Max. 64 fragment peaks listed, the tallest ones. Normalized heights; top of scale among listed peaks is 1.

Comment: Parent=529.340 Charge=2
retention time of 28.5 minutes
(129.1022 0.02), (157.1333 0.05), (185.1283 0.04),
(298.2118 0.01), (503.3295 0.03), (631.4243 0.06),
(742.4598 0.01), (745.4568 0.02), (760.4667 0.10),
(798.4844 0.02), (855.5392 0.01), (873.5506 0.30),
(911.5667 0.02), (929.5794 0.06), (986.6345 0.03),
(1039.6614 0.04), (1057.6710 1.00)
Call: AILEKSRLK - very strong, 99%
Chemical formula: C47H88N14O13; Calculated mass: 1056.6655 Da; Matched intensity: 94%; Cleavages seen: 7 of 8; Protein: Pre-mRNA-processing factor 6 (PRPF6, O94906); Stretches of unproven order: S6-R7
Annotated peaks:
precursor	1057.6710
y7	873.5506
y6	760.4667
y5	631.4243
a2	157.1333
b2	185.1283
y8	986.6345
y4	503.3295
y1-H2O	129.1022
b7	798.4844
b8	911.5667
b3	298.2118
y7-H2O	855.5392
y6-H2O	742.4598

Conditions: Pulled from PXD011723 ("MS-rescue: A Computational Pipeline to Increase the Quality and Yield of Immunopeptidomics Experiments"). The sample material stems from Homo sapiens. Protease: none. Acquisition instrument: Orbitrap Fusion Lumos.